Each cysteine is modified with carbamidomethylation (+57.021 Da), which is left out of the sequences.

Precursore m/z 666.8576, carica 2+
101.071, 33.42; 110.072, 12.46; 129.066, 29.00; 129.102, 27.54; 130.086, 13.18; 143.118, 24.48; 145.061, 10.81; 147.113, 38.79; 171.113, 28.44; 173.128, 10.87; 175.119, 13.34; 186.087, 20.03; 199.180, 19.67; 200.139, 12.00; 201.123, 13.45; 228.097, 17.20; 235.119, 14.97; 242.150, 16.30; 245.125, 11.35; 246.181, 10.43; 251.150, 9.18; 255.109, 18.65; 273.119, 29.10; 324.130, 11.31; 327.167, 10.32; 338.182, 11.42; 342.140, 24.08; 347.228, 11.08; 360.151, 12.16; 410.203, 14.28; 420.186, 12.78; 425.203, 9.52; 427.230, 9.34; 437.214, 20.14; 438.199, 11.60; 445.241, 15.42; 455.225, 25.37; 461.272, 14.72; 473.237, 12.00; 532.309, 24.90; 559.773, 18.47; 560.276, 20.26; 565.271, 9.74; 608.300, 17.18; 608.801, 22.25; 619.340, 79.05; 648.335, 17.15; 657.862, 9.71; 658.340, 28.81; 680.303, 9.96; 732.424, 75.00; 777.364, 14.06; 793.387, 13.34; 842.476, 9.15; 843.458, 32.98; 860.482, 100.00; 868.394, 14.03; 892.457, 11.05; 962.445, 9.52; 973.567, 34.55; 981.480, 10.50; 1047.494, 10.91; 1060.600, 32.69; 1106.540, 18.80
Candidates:
1. GAGSSIQLSANTVK | 0.99
Elemental formula: C55H97N17O21; Theoretical neutral mass: 1331.7045 Da; Explained intensity: 62%; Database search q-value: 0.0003; Organism: Homo sapiens; Neutral mass: 1331.701 Da; Order not fixed by the main ion series: G1-A2
Marked peaks: 101.071: a2+; 129.066: b2+; 129.102: y1-H2O+; 130.086: y1-NH3+; 145.061: internal GS; 147.113: y1+; 173.128: internal SI-CO; 186.087: b3+; 201.123: internal SI; 242.150: internal IQ; 245.125: a4+; 246.181: y2+; 255.109: b4-H2O+; 273.119: b4+; 342.140: b5-H2O+; 347.228: y3+; 360.151: b5+; 445.241: a6+; 455.225: b6-H2O+; 461.272: y4+; 473.237: b6+; 532.309: y5+; 619.340: y6+; 658.340: p-NH3++; 732.424: y7+; 842.476: y8-H2O+; 843.458: y8-NH3+; 860.482: y8+; 973.567: y9+; 1060.600: y10+

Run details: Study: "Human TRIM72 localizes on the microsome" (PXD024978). The sample material stems from Homo sapiens. Sample details: strain: HEK293T; material: TRIM72-bound microvesicle fraction (size exclusion chromatography); genotype: overexpression of 2xStrep-tagged human TRIM72; time: 48 h after transfection; extract: streptactin affinity purification and size exclusion fraction, FASP digest. The peptides result from digestion with trypsin. Note that the data were acquired on Q Exactive with HCD fragmentation.